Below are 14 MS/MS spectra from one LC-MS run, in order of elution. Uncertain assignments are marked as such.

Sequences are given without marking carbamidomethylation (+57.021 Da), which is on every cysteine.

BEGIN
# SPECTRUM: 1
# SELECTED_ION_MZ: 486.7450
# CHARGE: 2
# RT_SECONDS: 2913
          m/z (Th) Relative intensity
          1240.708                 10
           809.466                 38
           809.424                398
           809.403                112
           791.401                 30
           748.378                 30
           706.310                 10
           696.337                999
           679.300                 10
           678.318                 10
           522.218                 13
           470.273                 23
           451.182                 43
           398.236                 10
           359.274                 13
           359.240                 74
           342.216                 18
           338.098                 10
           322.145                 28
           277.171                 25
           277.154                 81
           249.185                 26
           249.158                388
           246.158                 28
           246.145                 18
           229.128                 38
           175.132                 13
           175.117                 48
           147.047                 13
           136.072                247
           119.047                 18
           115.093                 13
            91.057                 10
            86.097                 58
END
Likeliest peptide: YLNSSNFK
Probability correct: 80%
Peak assignments: 696.337 y(6), 809.424 y(7) +L, 277.154 b(2) +YL, 679.300 b(6), 678.318 y(6)-H2O, 791.401 y(7)-H2O, 249.158 a(2), 86.097 immonium L/I

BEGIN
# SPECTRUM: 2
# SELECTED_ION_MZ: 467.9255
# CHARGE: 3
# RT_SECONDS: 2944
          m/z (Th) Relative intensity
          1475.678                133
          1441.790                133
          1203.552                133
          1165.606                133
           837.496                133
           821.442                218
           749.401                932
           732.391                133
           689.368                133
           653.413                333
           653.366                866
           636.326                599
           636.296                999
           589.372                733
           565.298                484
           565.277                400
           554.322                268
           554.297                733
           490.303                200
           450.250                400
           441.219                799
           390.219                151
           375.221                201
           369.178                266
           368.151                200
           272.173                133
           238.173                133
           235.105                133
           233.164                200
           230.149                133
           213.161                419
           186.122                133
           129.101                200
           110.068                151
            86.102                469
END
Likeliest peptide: HLQADAIVLFM(+15.99)K
Probability correct: 90%
Molecular formula: C64H104N16O17S | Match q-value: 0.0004 | Protein: DNA protection during starvation protein (dps, P43313)
Peak assignments: 441.219 y(3) +FM(+15.99)K, 653.366 y(5) +VL, 837.496 y(7) +AI, 450.250 b(4), 565.277 b(5) +D, 749.401 b(7) +AI, 129.101 y(1)-H2O, 230.149 y(2)-CH4SO, 490.303 y(4)-CH4SO, 589.372 y(5)-CH4SO, 375.221 y(6)-NH3++

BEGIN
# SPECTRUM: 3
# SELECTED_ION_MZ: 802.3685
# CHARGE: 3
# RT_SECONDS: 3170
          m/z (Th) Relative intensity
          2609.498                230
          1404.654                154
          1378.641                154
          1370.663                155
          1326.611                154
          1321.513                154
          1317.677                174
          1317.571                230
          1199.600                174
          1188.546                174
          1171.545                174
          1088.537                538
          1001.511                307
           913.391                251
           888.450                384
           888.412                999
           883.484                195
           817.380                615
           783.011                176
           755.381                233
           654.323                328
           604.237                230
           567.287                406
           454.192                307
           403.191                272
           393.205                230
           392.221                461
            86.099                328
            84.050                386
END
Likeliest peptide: ELDNLSEESGNESIAYDFSSAK
Probability correct: 60%
Peak assignments: 392.221 y(4), 654.323 y(6) +DF, 817.380 y(7) +Y, 888.412 y(8) +A, 1001.511 y(9) +I, 1088.537 y(10) +S, 1317.571 b(12), 1370.663 y(13)-H2O, 454.192 b(4)-H2O, 567.287 b(5)-H2O, 913.391 b(8)-NH3, 86.099 immonium L/I

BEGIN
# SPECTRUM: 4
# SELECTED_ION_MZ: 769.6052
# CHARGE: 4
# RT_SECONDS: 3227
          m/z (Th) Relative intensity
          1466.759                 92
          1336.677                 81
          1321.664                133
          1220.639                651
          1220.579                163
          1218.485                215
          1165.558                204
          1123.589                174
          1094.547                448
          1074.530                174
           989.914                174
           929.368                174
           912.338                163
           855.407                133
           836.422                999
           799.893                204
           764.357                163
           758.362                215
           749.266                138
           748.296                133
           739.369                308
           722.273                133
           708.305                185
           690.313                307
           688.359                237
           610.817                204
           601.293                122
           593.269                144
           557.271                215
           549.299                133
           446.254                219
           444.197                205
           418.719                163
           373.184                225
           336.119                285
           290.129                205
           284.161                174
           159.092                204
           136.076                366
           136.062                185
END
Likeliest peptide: DGYMQNGYYGSLQNYTPSSLPGYKEDK
Probability correct: 60%
Peak assignments: 739.369 y(6), 836.422 y(7) +P, 418.719 y(7)++, 1123.589 y(10) +SSL, 1220.639 y(11) +P, 610.817 y(11)++, 1321.664 y(12) +T, 799.893 y(14)++ +NY, 336.119 b(3) +DGY, 929.368 b(8), 855.407 y(15)-NH3++, 749.266 b(7)-NH3, 912.338 b(8)-NH3, 1218.485 b(11)-H2O, 690.313 int(PGYKED), 136.076 immonium Y

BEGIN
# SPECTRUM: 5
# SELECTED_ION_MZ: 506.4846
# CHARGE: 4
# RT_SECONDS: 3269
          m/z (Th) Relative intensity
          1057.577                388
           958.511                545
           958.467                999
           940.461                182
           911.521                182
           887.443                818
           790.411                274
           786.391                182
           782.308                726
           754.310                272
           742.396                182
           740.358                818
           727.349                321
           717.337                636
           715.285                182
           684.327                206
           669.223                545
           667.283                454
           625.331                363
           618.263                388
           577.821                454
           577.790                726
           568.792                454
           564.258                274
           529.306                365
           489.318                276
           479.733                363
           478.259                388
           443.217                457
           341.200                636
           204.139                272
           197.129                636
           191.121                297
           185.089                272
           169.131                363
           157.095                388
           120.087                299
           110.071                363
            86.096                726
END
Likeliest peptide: DSM(+15.99)GDFLSPVAFDFHHGK
Probability correct: 90%
Molecular formula: C91H127N23O28S | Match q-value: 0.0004 | Protein: Superoxide dismutase [Fe] (sodB, P43312)
Peak assignments: 204.139 y(2) +GK, 341.200 y(3) +H, 478.259 y(4) +H, 625.331 y(5) +F, 740.358 y(6) +D, 887.443 y(7) +F, 958.467 y(8) +A, 479.733 y(8)++, 577.790 y(10)++ +PV, 669.223 b(6), 782.308 b(7) +L, 940.461 y(8)-H2O, 568.792 y(10)-H2O++, 742.396 y(13)-H2O++, 197.129 int(PV), 86.096 immonium L/I, 110.071 immonium H

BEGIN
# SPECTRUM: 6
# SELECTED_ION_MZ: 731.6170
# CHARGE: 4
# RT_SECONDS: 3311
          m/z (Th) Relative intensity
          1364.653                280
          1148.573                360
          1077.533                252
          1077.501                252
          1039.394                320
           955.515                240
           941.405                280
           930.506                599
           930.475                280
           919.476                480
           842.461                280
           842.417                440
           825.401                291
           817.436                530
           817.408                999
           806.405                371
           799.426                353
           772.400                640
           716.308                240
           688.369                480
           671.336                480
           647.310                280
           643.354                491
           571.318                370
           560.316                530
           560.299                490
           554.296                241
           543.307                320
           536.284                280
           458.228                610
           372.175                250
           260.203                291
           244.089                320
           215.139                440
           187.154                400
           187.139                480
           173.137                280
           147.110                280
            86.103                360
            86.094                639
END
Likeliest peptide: TIENITTSIQGVSSQSEAM(+15.99)IEQGQDIK
Probability correct: 90%
Molecular formula: C120H203N33O49S | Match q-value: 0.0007
Peak assignments: 147.110 y(1) +K, 260.203 y(2) +I, 560.299 y(5) +GQD, 688.369 y(6) +Q, 817.408 y(7) +E, 930.475 y(8) +I, 1077.533 y(9) +M(+15.99), 1148.573 y(10) +A, 1364.653 y(12) +SE, 215.139 b(2) +TI, 458.228 b(4) +EN, 571.318 b(5) +I, 671.336 y(6)-NH3, 554.296 b(5)-NH3, 842.417 b(8)-H2O, 955.515 b(9)-H2O, 86.094 immonium L/I

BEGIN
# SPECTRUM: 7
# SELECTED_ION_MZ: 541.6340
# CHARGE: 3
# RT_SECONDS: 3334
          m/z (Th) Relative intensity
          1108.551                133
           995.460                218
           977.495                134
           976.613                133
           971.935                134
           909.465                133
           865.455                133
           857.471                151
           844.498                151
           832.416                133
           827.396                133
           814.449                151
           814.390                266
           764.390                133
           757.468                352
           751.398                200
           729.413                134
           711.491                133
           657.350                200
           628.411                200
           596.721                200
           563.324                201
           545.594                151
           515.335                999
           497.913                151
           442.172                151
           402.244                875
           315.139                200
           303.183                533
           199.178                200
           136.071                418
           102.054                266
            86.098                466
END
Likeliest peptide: SSSQLLYSEIIVAGR
Probability correct: 90%
Molecular formula: C71H119N19O24 | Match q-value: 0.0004 | Protein: Urease accessory protein UreH (ureH, Q09067)
Peak assignments: 303.183 y(3) +AGR, 402.244 y(4) +V, 515.335 y(5) +I, 628.411 y(6) +I, 757.468 y(7) +E, 844.498 y(8) +S, 995.460 b(9), 1108.551 b(10) +I, 86.098 immonium L/I, 102.054 immonium E

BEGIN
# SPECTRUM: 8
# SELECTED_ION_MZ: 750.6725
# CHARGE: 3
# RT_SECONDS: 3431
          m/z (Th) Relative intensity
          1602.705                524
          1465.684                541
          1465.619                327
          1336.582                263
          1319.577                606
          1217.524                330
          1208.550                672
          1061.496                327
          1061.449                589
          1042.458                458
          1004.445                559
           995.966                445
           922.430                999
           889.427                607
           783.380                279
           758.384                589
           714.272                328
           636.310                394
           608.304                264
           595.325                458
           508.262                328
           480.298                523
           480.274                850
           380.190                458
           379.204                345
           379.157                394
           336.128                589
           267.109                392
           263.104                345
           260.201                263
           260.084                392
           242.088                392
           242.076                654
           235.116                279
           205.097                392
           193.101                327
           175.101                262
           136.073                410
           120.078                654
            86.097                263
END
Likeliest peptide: GSDFGALHEQFGDMYDGYIK
Probability correct: 99%
Molecular formula: C101H140N24O33S | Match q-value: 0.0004
Peak assignments: 260.201 y(2) +IK, 480.274 y(4) +GY, 758.384 y(6) +YD, 889.427 y(7) +M, 1004.445 y(8) +D, 1061.449 y(9) +G, 1208.550 y(10) +F, 1336.582 y(11) +Q, 1465.619 y(12) +E, 1602.705 y(13) +H, 922.430 y(16)++ +GAL, 995.966 y(17)++ +F, 260.084 b(3) +GSD, 1042.458 b(10), 1319.577 y(11)-NH3, 242.076 b(3)-H2O, 205.097 int(FG), 263.104 int(DF), 267.109 int(HE), 86.097 immonium L/I, 120.078 immonium F, 136.073 immonium Y

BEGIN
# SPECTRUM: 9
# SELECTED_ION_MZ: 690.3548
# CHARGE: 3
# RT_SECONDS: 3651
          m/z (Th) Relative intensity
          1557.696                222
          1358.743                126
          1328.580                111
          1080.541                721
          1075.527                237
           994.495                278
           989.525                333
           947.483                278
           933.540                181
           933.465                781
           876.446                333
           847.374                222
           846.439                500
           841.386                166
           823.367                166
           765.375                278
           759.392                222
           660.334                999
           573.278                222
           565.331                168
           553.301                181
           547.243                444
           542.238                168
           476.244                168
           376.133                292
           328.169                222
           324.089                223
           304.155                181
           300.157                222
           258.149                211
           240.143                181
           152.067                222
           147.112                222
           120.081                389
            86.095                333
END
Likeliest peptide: LNNFTTGQIFSSVIENER
Probability correct: 90%
Molecular formula: C90H141N25O31 | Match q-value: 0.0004 | Protein: CTP synthase (pyrG, O25116)
Peak assignments: 547.243 y(4), 660.334 y(5) +I, 759.392 y(6) +V, 846.439 y(7) +S, 933.465 y(8) +S, 1080.541 y(9) +F, 989.525 b(9), 573.278 b(5)-NH3, 86.095 immonium L/I, 120.081 immonium F

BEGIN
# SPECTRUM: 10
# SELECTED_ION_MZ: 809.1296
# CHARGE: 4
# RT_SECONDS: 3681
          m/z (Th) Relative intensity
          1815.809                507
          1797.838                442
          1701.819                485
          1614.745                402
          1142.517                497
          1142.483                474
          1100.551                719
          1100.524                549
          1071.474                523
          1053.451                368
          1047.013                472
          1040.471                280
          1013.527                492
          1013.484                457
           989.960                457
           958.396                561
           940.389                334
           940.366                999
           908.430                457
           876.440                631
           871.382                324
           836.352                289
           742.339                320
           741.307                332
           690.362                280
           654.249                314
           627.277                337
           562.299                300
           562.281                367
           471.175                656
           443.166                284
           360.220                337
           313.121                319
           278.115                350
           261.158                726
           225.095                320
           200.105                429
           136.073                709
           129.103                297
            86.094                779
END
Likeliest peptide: AQSNPEDESLAIYNSSQDALSHWKSDVNK
Probability correct: 90%
Molecular formula: C137H209N39O52 | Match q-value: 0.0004
Peak assignments: 261.158 y(2) +NK, 360.220 y(3) +V, 562.281 y(5) +SD, 1013.527 y(8) +HWK, 1100.551 y(9) +S, 1701.819 y(15), 908.430 y(16)++ +N, 989.960 y(17)++ +Y, 200.105 b(2) +AQ, 627.277 b(6), 1071.474 b(10), 1142.483 b(11) +A, 129.103 y(1)-H2O, 1797.838 y(16)-H2O, 940.366 b(9)-H2O, 1053.451 b(10)-H2O, 278.115 int(YN), 471.175 int(PEDE), 86.094 immonium L/I, 136.073 immonium Y

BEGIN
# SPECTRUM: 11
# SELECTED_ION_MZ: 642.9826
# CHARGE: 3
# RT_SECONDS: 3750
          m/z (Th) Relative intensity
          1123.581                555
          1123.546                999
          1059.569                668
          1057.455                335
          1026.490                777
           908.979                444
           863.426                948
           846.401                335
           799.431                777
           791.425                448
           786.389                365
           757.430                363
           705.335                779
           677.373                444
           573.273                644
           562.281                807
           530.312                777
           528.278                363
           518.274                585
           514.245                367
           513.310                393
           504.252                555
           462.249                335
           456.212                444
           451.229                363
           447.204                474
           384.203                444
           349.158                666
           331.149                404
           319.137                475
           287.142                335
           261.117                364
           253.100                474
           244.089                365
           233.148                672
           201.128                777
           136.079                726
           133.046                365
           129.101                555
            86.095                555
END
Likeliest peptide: NSFLQDVPYWM(+15.99)LQNR
Probability correct: 90%
Molecular formula: C87H127N23O25S | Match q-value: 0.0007
Peak assignments: 530.312 y(4), 863.426 y(6) +WM(+15.99), 1026.490 y(7) +Y, 1123.546 y(8) +P, 562.281 y(8)++, 349.158 b(3) +NSF, 705.335 b(6) +LQD, 799.431 y(6)-CH4SO, 846.401 y(6)-NH3, 331.149 b(3)-H2O, 573.273 b(5)-NH3, 786.389 b(7)-H2O, 447.204 int(PYW), 504.252 int(FLQD), 86.095 immonium L/I, 136.079 immonium Y

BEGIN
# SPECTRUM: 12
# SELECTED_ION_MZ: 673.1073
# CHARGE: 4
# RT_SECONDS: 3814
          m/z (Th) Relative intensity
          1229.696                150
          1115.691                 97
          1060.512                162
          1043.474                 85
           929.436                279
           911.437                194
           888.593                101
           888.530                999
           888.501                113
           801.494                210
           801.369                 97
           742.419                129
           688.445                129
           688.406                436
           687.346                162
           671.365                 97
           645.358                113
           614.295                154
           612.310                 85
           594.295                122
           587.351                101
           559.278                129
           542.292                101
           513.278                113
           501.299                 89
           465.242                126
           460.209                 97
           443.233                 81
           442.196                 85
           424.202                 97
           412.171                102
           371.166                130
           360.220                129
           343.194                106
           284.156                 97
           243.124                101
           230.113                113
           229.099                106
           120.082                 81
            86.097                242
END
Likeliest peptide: SDLGSVQNQMISTVNNISITQVNVK
Probability correct: 90%
Molecular formula: C112H193N33O41S | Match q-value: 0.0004 | Protein: Flagellin A (flaA, P0A0S1)
Peak assignments: 360.220 y(3) +NVK, 587.351 y(5) +QV, 688.406 y(6) +T, 801.494 y(7) +I, 888.501 y(8) +S, 501.299 y(9)++ +I, 1229.696 y(11) +NN, 460.209 b(5), 559.278 b(6) +V, 801.369 b(8) +QN, 929.436 b(9) +Q, 343.194 y(3)-NH3, 671.365 y(6)-NH3, 442.196 b(5)-H2O, 911.437 b(9)-H2O, 230.113 int(TQ), 86.097 immonium L/I

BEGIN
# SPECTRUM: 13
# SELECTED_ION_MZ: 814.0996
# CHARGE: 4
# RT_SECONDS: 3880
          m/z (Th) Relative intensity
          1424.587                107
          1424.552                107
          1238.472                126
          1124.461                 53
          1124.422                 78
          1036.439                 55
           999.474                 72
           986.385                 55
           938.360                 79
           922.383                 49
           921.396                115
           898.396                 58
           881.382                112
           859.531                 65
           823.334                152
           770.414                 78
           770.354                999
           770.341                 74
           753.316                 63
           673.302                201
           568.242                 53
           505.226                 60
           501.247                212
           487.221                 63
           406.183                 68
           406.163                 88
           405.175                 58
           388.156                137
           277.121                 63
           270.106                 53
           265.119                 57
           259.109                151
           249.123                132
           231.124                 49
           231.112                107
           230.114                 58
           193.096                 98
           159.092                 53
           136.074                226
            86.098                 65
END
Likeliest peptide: EFEVWNWDYRADDSDYYTQPGDYYR
Probability correct: 90%
Molecular formula: C149H189N35O49 | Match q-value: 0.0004 | Protein: Catalase (katA, P77872)
Peak assignments: 501.247 y(3) +YYR, 673.302 y(5) +GD, 770.341 y(6) +P, 898.396 y(7) +Q, 1424.587 y(22)++, 277.121 b(2) +EF, 406.163 b(3) +E, 505.226 b(4) +V, 753.316 y(6)-NH3, 881.382 y(7)-NH3, 259.109 b(2)-H2O, 388.156 b(3)-H2O, 487.221 b(4)-H2O, 249.123 a(2), 270.106 int(PGD), 136.074 immonium Y, 159.092 immonium W

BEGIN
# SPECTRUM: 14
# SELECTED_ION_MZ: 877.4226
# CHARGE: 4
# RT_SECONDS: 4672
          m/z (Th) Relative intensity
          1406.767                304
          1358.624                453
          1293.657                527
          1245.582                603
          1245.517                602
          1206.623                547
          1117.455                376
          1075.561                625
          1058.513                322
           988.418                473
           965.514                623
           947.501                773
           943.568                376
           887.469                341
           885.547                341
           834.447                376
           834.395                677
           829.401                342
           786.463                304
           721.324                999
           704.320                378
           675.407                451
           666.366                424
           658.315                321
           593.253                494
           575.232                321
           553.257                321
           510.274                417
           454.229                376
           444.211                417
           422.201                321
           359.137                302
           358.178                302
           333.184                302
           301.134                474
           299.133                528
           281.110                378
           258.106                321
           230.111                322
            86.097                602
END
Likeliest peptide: DNETFHLMEQLATQGAEANISMQLIQMEGEK
Probability correct: 90%
Molecular formula: C147H236N40O53S3 | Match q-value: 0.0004 | Protein: Signal peptidase I (lepB, O25300)
Peak assignments: 593.253 y(5), 721.324 y(6) +Q, 834.395 y(7) +I, 947.501 y(8) +L, 1075.561 y(9) +Q, 988.418 b(8), 1117.455 b(9) +E, 1245.517 b(10) +Q, 1358.624 b(11) +L, 444.211 y(4)-H2O, 1058.513 y(9)-NH3, 258.106 int(GAE), 86.097 immonium L/I

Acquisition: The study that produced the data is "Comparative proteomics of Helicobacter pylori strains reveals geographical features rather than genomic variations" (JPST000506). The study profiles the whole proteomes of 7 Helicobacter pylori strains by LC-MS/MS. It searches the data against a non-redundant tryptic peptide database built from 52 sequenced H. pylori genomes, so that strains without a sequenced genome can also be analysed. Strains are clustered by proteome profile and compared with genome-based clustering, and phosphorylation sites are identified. The sample: organism: Helicobacter pylori. Digestion protease: trypsin.